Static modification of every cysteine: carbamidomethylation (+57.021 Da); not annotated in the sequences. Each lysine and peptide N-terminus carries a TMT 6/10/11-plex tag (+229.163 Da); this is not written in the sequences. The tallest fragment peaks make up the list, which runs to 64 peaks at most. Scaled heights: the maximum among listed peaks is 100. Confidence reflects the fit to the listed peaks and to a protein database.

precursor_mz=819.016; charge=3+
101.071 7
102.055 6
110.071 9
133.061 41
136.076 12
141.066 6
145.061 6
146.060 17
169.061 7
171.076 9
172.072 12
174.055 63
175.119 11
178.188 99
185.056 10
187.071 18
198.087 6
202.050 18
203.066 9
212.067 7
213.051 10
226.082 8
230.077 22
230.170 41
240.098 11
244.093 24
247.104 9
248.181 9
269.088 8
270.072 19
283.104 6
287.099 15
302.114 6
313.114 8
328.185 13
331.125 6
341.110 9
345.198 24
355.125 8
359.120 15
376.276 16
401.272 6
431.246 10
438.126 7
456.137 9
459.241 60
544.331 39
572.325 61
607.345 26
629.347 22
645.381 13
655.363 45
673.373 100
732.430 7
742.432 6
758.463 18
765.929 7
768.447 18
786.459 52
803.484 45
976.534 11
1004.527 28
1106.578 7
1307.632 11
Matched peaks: 133.061: y1 +N; 247.104: y2 +N; 345.198: b1 +D; 459.241: b2 +N; 572.325: b3 +L; 673.373: b4 +T; 786.459: b5 +L; 1004.527: b6 +W(diox); 1307.632: b9 +TSD; 230.077: y2-17; 287.099: y3-17; 655.363: b4-18; 768.447: b5-18; 431.246: a2; 544.331: a3; 645.381: a4; 758.463: a5; 976.534: a6; 169.061: int GE-18; 172.072: int GN; 185.056: int SD-18; 187.071: int GE; 203.066: int SD; 244.093: int DQ; 313.114: int SDQ-18; 331.125: int SDQ; 359.120: int QDD; 101.071: Q immonium; 102.055: E immonium; 230.170: intact tag
What it could be:
#1 DNLTLW(diox)TSDQQDDDGGEGNN (low, 40%)
#2 another sequence or form (low, 60%)

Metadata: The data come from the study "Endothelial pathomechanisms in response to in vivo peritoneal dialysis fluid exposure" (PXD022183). Species of origin: Homo sapiens. The peptides result from digestion with trypsin. Fragmentation was carried out by HCD, with Q Exactive as the instrument.